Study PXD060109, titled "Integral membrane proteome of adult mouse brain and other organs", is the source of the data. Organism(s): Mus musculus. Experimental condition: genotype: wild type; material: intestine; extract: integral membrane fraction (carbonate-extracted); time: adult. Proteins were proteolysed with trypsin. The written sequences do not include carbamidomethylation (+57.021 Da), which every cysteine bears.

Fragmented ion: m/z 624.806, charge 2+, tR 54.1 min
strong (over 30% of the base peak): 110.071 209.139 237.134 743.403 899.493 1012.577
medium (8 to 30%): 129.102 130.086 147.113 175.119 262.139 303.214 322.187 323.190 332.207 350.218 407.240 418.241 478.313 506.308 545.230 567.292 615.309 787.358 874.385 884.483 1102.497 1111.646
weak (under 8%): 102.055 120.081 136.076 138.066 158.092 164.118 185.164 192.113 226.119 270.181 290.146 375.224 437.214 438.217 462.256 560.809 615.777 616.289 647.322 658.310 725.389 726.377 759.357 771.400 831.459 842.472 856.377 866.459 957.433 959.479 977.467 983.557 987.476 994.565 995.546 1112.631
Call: DRGTDLESLDK
Match confidence: 90%
Other contenders: n/a
Theoretical neutral mass: 1247.5994 Da | Share of listed intensity explained: 17% | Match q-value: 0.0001 | From protein: ATP-dependent zinc metalloprotease YME1L1 (Yme1l1, O88967) | Residues: 185-195 | Taxon: Mus musculus | Observed mass: 1247.597 Da
Fragment ions:
102.055: imm(E)
129.102: y1-H2O
130.086: y1-NH3
147.113: y1
262.139: y2
375.224: y3
462.256: y4
545.230: b5
567.292: y10 2+
616.289: p-NH3 2+
658.310: b6
759.357: a7
787.358: b7
856.377: b8-H2O
874.385: b8
959.479: a9
977.467: y9
987.476: b9
1102.497: b10
Probably mixed in: HVLGVPLDDRK/2 at m/z 624.86, with b2 237.134, y2 303.214, b3 350.218, b4 407.240, y3 418.241, b5 506.308, y6 743.403, y7 842.472, y8 899.493, y9 1012.577, y10 1111.646